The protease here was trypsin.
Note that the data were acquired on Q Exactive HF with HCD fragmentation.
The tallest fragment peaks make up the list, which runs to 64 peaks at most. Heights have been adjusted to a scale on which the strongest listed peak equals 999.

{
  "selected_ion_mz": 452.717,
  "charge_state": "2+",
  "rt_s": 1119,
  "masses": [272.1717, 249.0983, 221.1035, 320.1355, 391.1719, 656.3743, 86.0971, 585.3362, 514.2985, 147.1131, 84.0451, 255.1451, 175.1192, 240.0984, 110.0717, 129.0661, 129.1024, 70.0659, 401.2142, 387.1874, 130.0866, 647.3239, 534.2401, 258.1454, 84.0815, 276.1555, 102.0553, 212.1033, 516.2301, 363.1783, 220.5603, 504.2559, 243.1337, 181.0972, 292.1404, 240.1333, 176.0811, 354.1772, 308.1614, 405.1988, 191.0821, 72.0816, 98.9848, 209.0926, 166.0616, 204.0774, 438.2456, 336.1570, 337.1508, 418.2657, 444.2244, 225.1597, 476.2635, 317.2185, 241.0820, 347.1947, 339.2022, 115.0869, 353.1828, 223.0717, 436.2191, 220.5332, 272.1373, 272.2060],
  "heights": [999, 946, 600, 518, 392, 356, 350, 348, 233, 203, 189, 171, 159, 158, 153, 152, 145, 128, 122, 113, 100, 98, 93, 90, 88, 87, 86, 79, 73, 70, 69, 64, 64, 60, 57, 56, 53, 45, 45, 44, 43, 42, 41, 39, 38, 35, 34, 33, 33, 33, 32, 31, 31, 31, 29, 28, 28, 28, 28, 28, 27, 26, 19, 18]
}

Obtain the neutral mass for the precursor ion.
903.419 Da, from (m/z − 1.00728) × 2.

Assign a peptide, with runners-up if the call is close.
EQLEEEK [99%]

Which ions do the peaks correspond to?
86.0971: L/I immonium | 147.1131: y1+ | 84.0451: E-H2O immonium | 240.0984: b2-H2O+ | 129.1024: y1-H2O+ | 387.1874: y3-H2O+ | 130.0866: y1-NH3+ | 647.3239: y5+ | 534.2401: y4+ | 258.1454: y2-H2O+ | 84.0815: K-NH3 immonium | 276.1555: y2+ | 102.0553: a1+ | 516.2301: y4-H2O+ | 405.1988: y3+ | 241.0820: b2-NH3+ | 353.1828: b3-H2O+

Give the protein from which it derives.
Troponin T, skeletal muscle (up, P19351), residues 170 to 176 (other genes whose proteins hold it: 1).

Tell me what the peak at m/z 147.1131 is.
Identity of m/z 147.1131: y1+ - the last residue (K), charge 1+.

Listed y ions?
y1, y2, y3, y4 and y5.